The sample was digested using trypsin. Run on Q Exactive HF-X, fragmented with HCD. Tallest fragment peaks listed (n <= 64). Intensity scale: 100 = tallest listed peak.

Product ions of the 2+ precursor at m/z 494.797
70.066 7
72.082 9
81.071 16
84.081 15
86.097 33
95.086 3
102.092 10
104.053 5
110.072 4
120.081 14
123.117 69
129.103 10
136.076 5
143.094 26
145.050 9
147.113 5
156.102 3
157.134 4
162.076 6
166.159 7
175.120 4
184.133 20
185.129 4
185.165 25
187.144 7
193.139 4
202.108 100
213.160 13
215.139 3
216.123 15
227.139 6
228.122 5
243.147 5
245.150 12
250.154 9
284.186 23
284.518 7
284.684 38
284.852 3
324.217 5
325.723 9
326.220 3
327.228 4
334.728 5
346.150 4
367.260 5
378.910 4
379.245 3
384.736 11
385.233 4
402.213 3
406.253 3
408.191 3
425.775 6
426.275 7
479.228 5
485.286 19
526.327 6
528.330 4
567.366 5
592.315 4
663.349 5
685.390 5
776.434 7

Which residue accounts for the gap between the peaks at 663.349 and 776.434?
The step is 113.085; leucine or isoleucine (L/I) has residue mass 113.084 and matches it.

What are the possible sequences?
LVLAIAC[+57.0215]TK (99%)

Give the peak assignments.
imm(V) at 72.082, imm(K-NH3) at 84.081, imm(L/I) at 86.097, y1-H2O at 129.103, y1 at 147.113, a2 at 185.165, b2 at 213.160, y3 at 408.191, y4 at 479.228, y5 at 592.315, y6 at 663.349, y7 at 776.434

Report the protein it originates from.
Rab50, RAB family GTPase (Rab50, D8LS40), residues 120 to 128.

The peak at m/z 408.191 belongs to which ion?
That's y3 at m/z 408.191, in other words the last 3 residues (CTK), charge 1+.

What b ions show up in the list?
b2.